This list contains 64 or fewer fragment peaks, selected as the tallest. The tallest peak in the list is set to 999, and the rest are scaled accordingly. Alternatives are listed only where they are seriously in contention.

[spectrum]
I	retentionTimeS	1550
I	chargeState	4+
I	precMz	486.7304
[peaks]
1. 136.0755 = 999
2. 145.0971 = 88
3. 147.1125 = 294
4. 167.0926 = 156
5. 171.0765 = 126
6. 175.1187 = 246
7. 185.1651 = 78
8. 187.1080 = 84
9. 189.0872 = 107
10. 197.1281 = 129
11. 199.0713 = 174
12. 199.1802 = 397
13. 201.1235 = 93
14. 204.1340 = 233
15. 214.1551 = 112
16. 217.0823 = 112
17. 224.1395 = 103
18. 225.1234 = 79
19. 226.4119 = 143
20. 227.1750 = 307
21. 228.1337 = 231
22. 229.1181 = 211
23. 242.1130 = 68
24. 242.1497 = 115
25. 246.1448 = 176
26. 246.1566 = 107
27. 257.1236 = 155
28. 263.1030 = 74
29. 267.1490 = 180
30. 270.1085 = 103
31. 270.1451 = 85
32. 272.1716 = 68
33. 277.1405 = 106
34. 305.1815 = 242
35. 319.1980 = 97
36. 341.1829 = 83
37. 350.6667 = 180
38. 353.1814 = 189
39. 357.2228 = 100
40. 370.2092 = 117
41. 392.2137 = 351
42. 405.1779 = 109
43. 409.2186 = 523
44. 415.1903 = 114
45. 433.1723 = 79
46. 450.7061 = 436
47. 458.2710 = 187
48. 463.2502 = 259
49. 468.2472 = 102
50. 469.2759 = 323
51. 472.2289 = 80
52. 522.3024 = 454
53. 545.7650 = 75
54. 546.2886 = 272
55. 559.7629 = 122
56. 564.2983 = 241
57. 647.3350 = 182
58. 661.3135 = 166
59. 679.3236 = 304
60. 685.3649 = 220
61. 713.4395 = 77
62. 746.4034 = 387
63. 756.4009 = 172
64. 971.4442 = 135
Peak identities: 147.1125 [y1]; 167.0926 [a1]; 187.1080 [y2-NH3]; 204.1340 [y2]; 305.1815 [y3]; 350.6667 [b5++]; 392.2137 [y4]; 415.1903 [b6++]; 450.7061 [b7++]; 463.2502 [y5]; 546.2886 [y6-H2O]; 559.7629 [b9++]; 564.2983 [y6]; 661.3135 [y7-H2O]; 679.3236 [y7]; 971.4442 [b8]
Hits:
1) [Carbamidomethyl]-HRHPDEAAFFDTASTGK (0.30)
2) HRH[Carbamidomethyl]PDEAAFFDTASTGK (0.25)
3) H[Carbamidomethyl]RHPDEAAFFDTASTGK (0.10)
4) HRHPD[Carbamidomethyl]EAAFFDTASTGK (0.05)
Neutral mass: 1942.892 Da

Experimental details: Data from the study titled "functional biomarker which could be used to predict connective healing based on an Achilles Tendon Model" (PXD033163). Species sampled: Homo sapiens. Experimental condition: material: Achilles tendon biopsy; clinical group: acute Achilles tendon rupture; method: C18 nanoLC, Q Exactive HF, data-dependent HCD. Protein cleavage by trypsin. Note that fragmentation was by HCD.